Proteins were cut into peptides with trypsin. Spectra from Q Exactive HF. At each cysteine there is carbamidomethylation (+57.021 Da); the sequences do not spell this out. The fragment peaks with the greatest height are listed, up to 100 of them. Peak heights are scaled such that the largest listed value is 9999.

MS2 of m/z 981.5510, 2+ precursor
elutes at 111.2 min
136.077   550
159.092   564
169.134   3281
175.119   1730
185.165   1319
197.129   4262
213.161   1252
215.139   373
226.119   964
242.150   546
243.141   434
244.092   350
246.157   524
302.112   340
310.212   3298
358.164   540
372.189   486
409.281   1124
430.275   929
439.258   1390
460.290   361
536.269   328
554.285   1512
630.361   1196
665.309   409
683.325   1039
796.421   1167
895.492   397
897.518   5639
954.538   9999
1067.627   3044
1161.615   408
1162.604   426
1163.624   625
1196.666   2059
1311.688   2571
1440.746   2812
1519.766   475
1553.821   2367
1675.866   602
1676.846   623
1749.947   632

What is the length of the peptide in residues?
19 residues.

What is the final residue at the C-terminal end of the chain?
Residue: arginine (R).

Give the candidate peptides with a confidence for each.
VLPVLEDELGPGIAEALAR (almost certain, 99%)

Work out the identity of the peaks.
PV-CO internal = 169.134 | y1+ = 175.119 | a2+ = 185.165 | PV internal = 197.129 | b2+ = 213.161 | GIA internal = 242.150 | y2+ = 246.157 | b3+ = 310.212 | LED internal = 358.164 | b4+ = 409.281 | y4+ = 430.275 | PVLE internal = 439.258 | PVLED internal = 554.285 | y6+ = 630.361 | PVLEDE internal = 683.325 | b8+ = 895.492 | y9+ = 897.518 | y10+ = 954.538 | y11+ = 1067.627 | y12+ = 1196.666 | y13+ = 1311.688 | y14+ = 1440.746 | y15+ = 1553.821 | y17+ = 1749.947

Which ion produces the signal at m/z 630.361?
That peak, m/z 630.361, is y6+: the last 6 residues (AEALAR), charge 1+.

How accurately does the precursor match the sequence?
Error +2.1 ppm vs. calculated m/z 981.5489.

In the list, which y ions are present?
y1, y2, y4, y6, y9, y10, y11, y12, y13, y14, y15 and y17.

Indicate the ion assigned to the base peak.
m/z 954.538 is y10+: the last 10 residues (GPGIAEALAR), charge 1+.